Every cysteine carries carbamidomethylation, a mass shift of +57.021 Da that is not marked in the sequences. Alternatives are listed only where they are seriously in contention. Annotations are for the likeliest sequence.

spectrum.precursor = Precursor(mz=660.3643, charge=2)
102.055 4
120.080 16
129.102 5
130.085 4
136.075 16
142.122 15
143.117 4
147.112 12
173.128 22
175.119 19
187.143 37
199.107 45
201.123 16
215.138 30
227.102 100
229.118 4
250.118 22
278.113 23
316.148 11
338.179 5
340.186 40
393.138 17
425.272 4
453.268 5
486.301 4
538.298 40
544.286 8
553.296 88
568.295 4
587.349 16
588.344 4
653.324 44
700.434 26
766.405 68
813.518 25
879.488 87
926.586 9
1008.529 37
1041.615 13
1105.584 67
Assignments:
102.055: E immonium
136.075: Y immonium
173.128: int(SI-CO)
175.119: y1
187.143: a2
199.107: int(TP)
201.123: int(SI)
215.138: b2
227.102: int(PE)
229.118: int(LD)
316.148: int(LDS)
338.179: y2
340.186: int(PEI)
453.268: int(PEIL)
538.298: y4
544.286: y9-H2O++
553.296: y9++
568.295: int(PEILD)
653.324: y5
766.405: y6
879.488: y7
1008.529: y8
1105.584: y9
Proposed sequence: ITPEILDSIYR, probability 0.99
PTMs: none
Formula: C60H98N14O19
Monoisotopic mass: 1318.7133 Da
Precursor mass error: +0.6 ppm
Share of listed intensity explained: 78%
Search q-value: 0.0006
Protein match: Eukaryotic translation initiation factor 3 subunit E (eif3E, Q54CC5)
Position in protein: 163-173
Organism: Dictyostelium discoideum
Likely interfering peptide: NYDILITTPLR (2+), giving b2 278.113, b3 393.138, y4 486.301, y5 587.349, y6 700.434, y7 813.518

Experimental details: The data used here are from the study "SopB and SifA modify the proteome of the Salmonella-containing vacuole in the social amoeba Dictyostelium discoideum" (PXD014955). Species in the dataset: Dictyostelium discoideum and Salmonella enterica subsp. enterica serovar Typhimurium str. 14028S. Digest: trypsin. Instrument and fragmentation method: Q Exactive, HCD.